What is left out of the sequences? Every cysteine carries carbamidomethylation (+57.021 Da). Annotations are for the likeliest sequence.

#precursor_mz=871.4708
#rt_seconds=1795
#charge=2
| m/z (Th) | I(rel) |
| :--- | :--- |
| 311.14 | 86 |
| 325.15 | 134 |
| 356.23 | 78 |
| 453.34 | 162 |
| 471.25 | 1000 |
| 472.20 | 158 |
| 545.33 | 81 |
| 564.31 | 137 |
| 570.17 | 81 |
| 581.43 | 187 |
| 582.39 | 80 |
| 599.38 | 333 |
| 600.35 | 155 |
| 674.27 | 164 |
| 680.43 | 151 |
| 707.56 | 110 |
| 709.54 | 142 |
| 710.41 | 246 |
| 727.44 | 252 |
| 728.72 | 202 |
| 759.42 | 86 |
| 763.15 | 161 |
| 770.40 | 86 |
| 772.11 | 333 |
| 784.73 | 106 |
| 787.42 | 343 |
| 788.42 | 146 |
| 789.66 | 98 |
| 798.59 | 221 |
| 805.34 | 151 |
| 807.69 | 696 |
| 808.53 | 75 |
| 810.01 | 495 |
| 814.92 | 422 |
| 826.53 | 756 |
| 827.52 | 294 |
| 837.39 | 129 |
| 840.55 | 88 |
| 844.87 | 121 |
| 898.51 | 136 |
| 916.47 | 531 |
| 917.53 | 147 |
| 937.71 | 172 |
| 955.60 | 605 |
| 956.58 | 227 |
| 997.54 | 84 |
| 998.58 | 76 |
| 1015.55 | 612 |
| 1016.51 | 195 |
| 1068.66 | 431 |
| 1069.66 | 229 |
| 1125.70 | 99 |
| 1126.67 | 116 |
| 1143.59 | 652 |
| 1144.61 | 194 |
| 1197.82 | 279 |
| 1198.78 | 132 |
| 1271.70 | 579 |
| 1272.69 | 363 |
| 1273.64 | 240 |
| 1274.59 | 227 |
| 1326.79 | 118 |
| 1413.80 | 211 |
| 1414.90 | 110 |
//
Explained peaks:
y4 471.25
y5 599.38
y6 727.44
y7 826.53
y8 955.60
y9 1068.66
y10 1197.82
y11 1326.79
y12 1413.80
y12^2+ 707.56
y13^2+ 772.11
y14^2+ 807.69
b5 545.33
b6 674.27
b7 787.42
b8 916.47
b9 1015.55
b10 1143.59
b11 1271.70
y3-H2O 356.23
y4-H2O 453.34
y5-H2O 581.43
y6-H2O 709.54
y6-NH3 710.41
b3-H2O 311.14
b7-NH3 770.40
b8-H2O 898.51
b9-H2O 997.54
a7 759.42
b14^2+ or y14-H2O^2+ 798.59
y4 M+1 472.20
y5 M+1 600.35
b7 M+1 788.42
y7 M+1 827.52
b8 M+1 917.53
y8 M+1 956.58
b9 M+1 1016.51
y9 M+1 1069.66
b10 M+1 1144.61
y10 M+1 1198.78
b11 M+1 1272.69
y12 M+1 1414.90
Ranked matches:
* KAESEELEVQKPQVK (0.99)
Modified residues: none; Formula: C75H128N20O27; Mass error: +0.7 ppm; Bonds covered: 11 of 14; Protein match: SRC kinase signaling inhibitor 1 (Srcin1, Q9QWI6); Precursor neutral mass: 1740.927 Da

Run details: The study's record names Mus musculus and Rattus norvegicus. The sample: method: Orbitrap Elite, nanoLC-MS/MS, CID top-10, positive; genotype: Noelin-1 knockout; treatment: affinity purification with anti-Noelin-1 antibody (commercial). The digesting enzyme was trypsin. Which fragmentation method? CID. Low-resolution MS/MS; allow 0.5 m/z on fragment masses.